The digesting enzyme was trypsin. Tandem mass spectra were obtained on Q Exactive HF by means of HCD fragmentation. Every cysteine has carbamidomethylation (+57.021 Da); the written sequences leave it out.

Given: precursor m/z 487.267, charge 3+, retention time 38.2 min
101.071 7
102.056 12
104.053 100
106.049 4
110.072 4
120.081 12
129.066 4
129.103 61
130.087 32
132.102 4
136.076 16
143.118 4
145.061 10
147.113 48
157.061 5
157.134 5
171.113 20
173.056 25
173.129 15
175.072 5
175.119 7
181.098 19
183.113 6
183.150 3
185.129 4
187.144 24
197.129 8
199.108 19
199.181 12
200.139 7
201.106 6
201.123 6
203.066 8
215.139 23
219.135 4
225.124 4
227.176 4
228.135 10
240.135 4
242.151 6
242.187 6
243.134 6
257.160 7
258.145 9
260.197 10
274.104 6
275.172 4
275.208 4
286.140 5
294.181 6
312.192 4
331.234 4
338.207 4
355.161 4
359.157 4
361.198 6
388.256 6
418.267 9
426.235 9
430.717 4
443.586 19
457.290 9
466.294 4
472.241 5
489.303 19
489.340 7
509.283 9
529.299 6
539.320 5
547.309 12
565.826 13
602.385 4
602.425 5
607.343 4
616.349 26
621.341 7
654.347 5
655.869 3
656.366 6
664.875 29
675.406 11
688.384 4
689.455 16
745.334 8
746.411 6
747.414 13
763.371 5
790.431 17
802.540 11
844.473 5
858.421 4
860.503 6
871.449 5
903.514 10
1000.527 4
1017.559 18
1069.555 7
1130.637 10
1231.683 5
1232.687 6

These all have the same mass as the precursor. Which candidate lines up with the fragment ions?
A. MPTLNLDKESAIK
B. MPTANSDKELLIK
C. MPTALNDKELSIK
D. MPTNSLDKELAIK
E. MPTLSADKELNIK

A

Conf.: confident
Fragment ions:
102.056  imm. E
104.053  imm. M
129.103  y1-H2O
130.087  y1-NH3
147.113  y1
201.106  a2
201.123  y4-NH3²⁺
242.187  y2-H2O
260.197  y2
294.181  internal-PTL-H2O
312.192  internal-PTL
331.234  y3
338.207  y6²⁺
418.267  y4
426.235  internal-PTLN
443.586  y12³⁺
509.283  y9²⁺
529.299  y5-H2O
539.320  internal-PTLNL
547.309  y5
565.826  y10²⁺
607.343  y11-H2O²⁺
616.349  y11²⁺
654.347  internal-PTLNLD
655.869  y12-H2O²⁺
656.366  y12-NH3²⁺
664.875  y12²⁺
675.406  y6
790.431  y7
903.514  y8
1000.527  y9-NH3
1017.559  y9
1130.637  y10
1231.683  y11
1232.687  y11+i